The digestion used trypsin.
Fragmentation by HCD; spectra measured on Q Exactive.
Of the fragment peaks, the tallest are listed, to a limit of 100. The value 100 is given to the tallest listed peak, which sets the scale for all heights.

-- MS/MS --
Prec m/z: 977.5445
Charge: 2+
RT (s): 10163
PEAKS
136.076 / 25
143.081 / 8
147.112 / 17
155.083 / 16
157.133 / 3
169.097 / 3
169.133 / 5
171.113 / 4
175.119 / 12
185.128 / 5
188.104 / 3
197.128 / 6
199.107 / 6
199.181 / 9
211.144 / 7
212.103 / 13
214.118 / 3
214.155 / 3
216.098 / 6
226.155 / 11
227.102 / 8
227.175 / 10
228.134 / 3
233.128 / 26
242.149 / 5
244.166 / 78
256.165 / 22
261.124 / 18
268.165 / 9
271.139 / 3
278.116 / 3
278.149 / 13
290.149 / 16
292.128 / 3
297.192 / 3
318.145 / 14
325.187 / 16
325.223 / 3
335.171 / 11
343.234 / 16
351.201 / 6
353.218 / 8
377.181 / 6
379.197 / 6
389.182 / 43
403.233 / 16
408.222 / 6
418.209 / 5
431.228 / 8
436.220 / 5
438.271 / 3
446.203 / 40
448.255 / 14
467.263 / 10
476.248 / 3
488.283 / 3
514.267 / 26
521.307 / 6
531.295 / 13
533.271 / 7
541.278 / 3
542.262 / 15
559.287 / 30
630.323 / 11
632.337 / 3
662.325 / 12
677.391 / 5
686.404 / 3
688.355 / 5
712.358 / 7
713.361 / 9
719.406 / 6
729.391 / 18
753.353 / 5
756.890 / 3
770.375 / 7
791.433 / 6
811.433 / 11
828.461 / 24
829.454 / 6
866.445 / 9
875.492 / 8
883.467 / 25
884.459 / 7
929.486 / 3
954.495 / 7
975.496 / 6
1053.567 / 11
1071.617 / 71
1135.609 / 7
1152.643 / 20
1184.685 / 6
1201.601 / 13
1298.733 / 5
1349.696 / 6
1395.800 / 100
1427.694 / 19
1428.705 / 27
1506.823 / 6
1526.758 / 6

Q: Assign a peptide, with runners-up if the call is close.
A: IGPYQPNIPVGVNYVVPK
Probability: 99%

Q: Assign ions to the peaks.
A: 136.076: Y immonium; 147.112: y1+; 171.113: b2+; 226.155: y2-H2O+; 244.166: y2+; 256.165: internal VGV; 268.165: b3+; 271.139: internal GVN; 318.145: internal GPY; 325.187: internal PNI; 325.223: y3-H2O+; 343.234: y3+; 353.218: internal PVGV; 377.181: internal VNY; 389.182: internal PYQ; 403.233: a4+; 431.228: b4+; 446.203: internal GPYQ; 467.263: internal PVGVN; 476.248: internal VNYV; 521.307: internal PNIPV; 531.295: a5+; 541.278: b5-H2O+; 542.262: b5-NH3+; 559.287: b5+; 630.323: internal PVGVNY; 713.361: internal PYQPNI; 719.406: y6+; 753.353: b7-NH3+; 770.375: b7+; 866.445: b8-NH3+; 875.492: y8+; 883.467: b8+; 1071.617: y10+; 1184.685: y11+; 1298.733: y12+; 1349.696: b13+; 1395.800: y13+; 1506.823: y14-NH3+

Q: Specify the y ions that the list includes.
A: y1, y2, y3, y6, y8, y10, y11, y12 and y13.